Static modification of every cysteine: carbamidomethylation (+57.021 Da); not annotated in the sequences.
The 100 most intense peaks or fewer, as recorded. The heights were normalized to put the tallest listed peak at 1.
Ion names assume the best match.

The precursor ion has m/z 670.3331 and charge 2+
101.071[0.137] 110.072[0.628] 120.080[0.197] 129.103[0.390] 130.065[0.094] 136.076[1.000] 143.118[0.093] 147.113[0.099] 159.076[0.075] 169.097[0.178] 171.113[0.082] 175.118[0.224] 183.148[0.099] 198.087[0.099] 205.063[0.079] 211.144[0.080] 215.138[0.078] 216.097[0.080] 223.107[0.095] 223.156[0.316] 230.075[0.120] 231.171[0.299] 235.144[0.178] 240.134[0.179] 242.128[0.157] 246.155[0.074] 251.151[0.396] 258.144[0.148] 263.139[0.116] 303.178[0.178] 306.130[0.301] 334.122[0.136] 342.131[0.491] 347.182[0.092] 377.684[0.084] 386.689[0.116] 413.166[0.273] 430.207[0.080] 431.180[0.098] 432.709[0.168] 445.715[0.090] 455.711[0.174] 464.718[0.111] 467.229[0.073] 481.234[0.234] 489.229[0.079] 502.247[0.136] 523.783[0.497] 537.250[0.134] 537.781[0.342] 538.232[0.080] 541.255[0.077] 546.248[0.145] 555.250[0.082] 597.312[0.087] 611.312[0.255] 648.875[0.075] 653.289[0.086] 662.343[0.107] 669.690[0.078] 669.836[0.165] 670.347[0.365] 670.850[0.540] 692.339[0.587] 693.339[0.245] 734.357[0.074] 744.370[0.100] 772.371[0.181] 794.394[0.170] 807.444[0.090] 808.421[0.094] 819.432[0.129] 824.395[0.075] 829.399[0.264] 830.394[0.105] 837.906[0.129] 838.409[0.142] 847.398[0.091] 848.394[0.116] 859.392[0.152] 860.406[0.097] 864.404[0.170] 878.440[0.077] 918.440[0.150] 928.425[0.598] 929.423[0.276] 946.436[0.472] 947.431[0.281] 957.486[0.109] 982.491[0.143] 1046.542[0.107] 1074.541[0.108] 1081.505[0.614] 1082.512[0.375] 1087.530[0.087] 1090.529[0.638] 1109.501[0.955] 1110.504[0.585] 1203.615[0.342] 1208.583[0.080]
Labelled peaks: 101.071 (imm. Q), 136.076 (imm. Y), 231.171 (y2+), 377.684 (b8-H2O++), 386.689 (b8++), 430.207 (b9++), 464.718 (b10-H2O++), 546.248 (b11-H2O++), 555.250 (b11++), 772.371 (b8+), 859.392 (b9+), 918.440 (a10+), 928.425 (b10-H2O+), 929.423 (b10-H2O+ iso1), 946.436 (b10+), 947.431 (b10+ iso1), 1081.505 (a11+), 1082.512 (a11+ iso1), 1109.501 (b11+), 1110.504 (b11+ iso1), 1208.583 (b12+)
Sequence: GRTQGGSQSSYVL
Confidence: 99%
Lower-ranked matches: none
Theoretical neutral mass: 1338.6528 Da
Cleavages seen: 5 of 12
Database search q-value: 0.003
Protein: Semenogelin-2 (SEMG2, Q02383)
Neutral mass: 1338.652 Da
Order not shown by the fragments: G1-Q8

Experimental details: The biological source of the sample is Homo sapiens. Conditions of this sample: material: sperm; extract: acid-extracted protamines, gel bands of protamine 1 and 2. Digestion protease: trypsin. Recorded on Orbitrap Fusion Lumos.